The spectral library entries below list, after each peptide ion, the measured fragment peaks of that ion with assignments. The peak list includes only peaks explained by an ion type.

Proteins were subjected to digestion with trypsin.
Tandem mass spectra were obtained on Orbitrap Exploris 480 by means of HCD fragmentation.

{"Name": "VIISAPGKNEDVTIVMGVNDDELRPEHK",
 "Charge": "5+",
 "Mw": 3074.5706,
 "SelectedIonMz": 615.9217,
 "peak_mz": [104.0534,110.0721,129.1030,147.1133,173.1295,185.1658,201.1246,213.1609,215.1403,284.1732,326.2450,466.3051,484.3150,510.2692,618.2937,626.8018,641.2943,653.8554,662.8622,666.3754,676.3384,695.8452,696.3405,704.8483,761.3626,761.8605,770.3690,779.4606,811.3934,819.9029,1124.5996,1252.5940,1306.7079],
 "int": [20,6,19,8,25,52,14,42,6,12,9,12,8,10,6,29,9,19,12,7,15,10,12,100,8,9,77,7,7,31,9,8,10],
 "assignment": ["imm(M)","imm(H)","y1-H2O","y1","int(IS-CO)","a2","int(IS)","b2","int(TI)","y2","b3","b5-H2O","b5","y4","y10-NH3++","y10++","int(PGKNED)","b13-H2O++","b13++","y5","y11++","y12-H2O++","y12-NH3++","y12++","y13-H2O++","y13-NH3++","y13++","y6","y14-NH3++","y14++","b11","y10","b13-H2O"]}
How sure: confident

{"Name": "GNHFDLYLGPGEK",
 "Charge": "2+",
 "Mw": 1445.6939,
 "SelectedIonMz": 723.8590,
 "peak_mz": [110.0717,120.0819,129.1028,130.0874,136.0762,143.1185,147.1138,171.1142,258.1477,285.1371,291.1225,292.1041,309.1325,430.2332,456.2038,487.2537,571.2331,600.3382,638.3262,684.3161,695.3496,714.8577,715.3442,763.3983,876.4915,960.4671,973.5059,991.5190,1017.4920,1138.5863],
 "int": [73,20,70,17,63,29,34,20,15,14,41,31,73,49,25,98,17,37,82,22,13,32,73,40,30,23,17,88,15,100],
 "assignment": ["imm(H)","imm(F)","y1-H2O","y1-NH3","imm(Y)","int(LG-CO)","y1","int(LG)","y2-H2O","int(HF)","b3-H2O","b3-NH3","b3","y4","b4","y5","b5","y6","y11++","b6","y12++","parent-H2O++","parent-NH3++","y7","y8","b8","y9-H2O","y9","b9","y10"]}
How sure: confident

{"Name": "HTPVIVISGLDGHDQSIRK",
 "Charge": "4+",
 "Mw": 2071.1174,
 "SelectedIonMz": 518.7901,
 "peak_mz": [110.0717,129.1031,145.0610,147.1138,185.1651,197.1298,201.1255,213.1595,239.1151,310.2126,324.1964,373.1718,417.2259,435.2384,442.2388,470.7548,503.3322,528.2657,530.3126,548.3212,584.8026,604.3138,604.8159,613.3201,629.3832,631.3949,647.3913,647.8342,656.8369,704.3674,713.3793,746.4138,762.9138,883.4711,940.4924,1055.5189],
 "int": [8,13,3,3,5,5,4,4,19,5,5,5,3,24,6,21,4,16,15,43,12,3,4,40,15,12,33,13,100,6,30,11,6,4,8,7],
 "assignment": ["imm(H)","y1-H2O","int(SG)","y1","int(VI-CO)","int(PV)","int(IS)","int(VI)","b2","int(PVI)","b6++","int(SGLD)","b4-H2O","b4","y7++","y8++","y4","y9++","b5-H2O","b5","y10++","y11-H2O++","y11-NH3++","y11++","b6-H2O","y5","b6","y12-H2O++","y12++","y13-H2O++","y13++","y6","y14++","y7","y8","y9"]}
How sure: confident

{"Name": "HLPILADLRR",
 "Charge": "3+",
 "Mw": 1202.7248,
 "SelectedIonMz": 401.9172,
 "peak_mz": [110.0716,175.1203,183.1505,211.1458,222.6565,223.1563,251.1512,372.2339,444.3099,477.3010,533.8425],
 "int": [28,24,16,6,28,48,31,6,9,100,11],
 "assignment": ["imm(H)","y1","int(LP-CO)","int(LP)","y3++","a2","b2","y6++","y3","y8++","y9++"]}
How sure: confident